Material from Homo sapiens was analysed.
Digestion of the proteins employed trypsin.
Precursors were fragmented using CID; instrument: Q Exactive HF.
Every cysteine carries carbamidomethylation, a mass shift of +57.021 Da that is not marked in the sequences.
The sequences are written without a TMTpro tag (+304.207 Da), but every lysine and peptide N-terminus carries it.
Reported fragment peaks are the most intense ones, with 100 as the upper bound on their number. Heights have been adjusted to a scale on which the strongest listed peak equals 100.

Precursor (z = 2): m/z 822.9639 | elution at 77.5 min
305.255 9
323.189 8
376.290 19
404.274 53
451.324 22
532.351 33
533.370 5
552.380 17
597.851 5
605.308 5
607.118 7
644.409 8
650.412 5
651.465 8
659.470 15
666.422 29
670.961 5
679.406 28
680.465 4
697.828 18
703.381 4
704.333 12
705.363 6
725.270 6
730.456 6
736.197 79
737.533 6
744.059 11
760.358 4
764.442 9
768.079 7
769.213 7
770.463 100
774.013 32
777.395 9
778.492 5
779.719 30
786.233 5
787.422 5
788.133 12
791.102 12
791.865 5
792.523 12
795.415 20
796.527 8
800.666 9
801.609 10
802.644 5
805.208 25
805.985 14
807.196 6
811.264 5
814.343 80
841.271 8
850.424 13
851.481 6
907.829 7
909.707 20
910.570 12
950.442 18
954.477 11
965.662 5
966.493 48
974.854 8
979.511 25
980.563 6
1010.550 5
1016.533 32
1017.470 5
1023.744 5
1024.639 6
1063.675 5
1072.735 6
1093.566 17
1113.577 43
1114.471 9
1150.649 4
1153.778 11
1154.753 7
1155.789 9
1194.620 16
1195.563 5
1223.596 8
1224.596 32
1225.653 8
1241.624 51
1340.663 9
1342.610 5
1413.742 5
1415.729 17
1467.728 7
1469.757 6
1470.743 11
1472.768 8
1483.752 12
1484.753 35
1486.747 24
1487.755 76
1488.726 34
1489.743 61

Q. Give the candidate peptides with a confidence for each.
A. VQFGNENTK
Est. probability: 0.99

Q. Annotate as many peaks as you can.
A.
376.290: a1+
404.274: b1+
451.324: y1+
532.351: b2+
552.380: y2+
666.422: y3+
679.406: b3+
966.493: y6+
979.511: b6+
1093.566: b7+
1113.577: y7+
1194.620: b8+
1223.596: y8-H2O+
1224.596: y8-NH3+
1241.624: y8+

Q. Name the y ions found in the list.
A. y1, y2, y3, y6, y7 and y8.